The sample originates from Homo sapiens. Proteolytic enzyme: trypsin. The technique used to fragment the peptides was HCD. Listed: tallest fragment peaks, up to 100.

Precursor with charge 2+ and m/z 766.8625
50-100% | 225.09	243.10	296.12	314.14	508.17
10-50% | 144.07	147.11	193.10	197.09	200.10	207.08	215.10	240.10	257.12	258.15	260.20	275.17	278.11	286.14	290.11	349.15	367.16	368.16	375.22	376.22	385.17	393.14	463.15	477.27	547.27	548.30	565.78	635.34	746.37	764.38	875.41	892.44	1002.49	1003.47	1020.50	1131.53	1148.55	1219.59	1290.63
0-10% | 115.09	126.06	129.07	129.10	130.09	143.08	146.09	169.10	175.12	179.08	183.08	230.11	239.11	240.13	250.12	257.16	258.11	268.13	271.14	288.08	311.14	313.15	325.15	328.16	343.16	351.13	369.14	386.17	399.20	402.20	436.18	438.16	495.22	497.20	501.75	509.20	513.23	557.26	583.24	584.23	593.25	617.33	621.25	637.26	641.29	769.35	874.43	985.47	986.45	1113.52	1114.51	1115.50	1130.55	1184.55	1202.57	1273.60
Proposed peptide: [Acetyl]-EAAAQQQESATTQK [almost certain, 99%]
Mods: acetylation on the N-terminus; Formula: C61H101N19O27; Theoretical neutral mass: 1531.7114 Da; Mass error: -0.6 ppm; Protein's organism: Homo sapiens; Measured neutral mass: 1531.710 Da
Peak identities:
| m/z | ion |
|---|---|
| 147.11 | y1 |
| 275.17 | y2 |
| 376.22 | y3 |
| 477.27 | y4 |
| 548.30 | y5 |
| 635.34 | y6 |
| 764.38 | y7 |
| 892.44 | y8 |
| 1020.50 | y9 |
| 1148.55 | y10 |
| 1219.59 | y11 |
| 1290.63 | y12 |
| 243.10 | b2 |
| 314.14 | b3 |
| 385.17 | b4 |
| 513.23 | b5 |
| 641.29 | b6 |
| 769.35 | b7 |
| 129.10 | y1-H2O |
| 130.09 | y1-NH3 |
| 257.16 | y2-H2O |
| 258.15 | y2-NH3 |
| 617.33 | y6-H2O |
| 746.37 | y7-H2O |
| 874.43 | y8-H2O |
| 875.41 | y8-NH3 |
| 1002.49 | y9-H2O |
| 1003.47 | y9-NH3 |
| 501.75 | y9-H2O 2+ |
| 1130.55 | y10-H2O |
| 1131.53 | y10-NH3 |
| 565.78 | y10-H2O 2+ |
| 1202.57 | y11-NH3 |
| 1273.60 | y12-NH3 |
| 225.09 | b2-H2O |
| 296.12 | b3-H2O |
| 367.16 | b4-H2O |
| 495.22 | b5-H2O |
| 144.07 | a1 |
| 215.10 | a2 |
| 286.14 | a3 |
| 115.09 | int AA-CO |
| 143.08 | int AA |
| 200.10 | int AQ |
| 230.11 | int TQ |
| 240.10 | int QE-H2O |
| 257.12 | int QQ |
| 258.11 | int QE |
| 271.14 | int AAQ |
| 328.16 | int AQQ |
| 368.16 | int QQE-H2O |
| 386.17 | int QQE |
| 399.20 | int AAQQ |
| 402.20 | int ATTQ |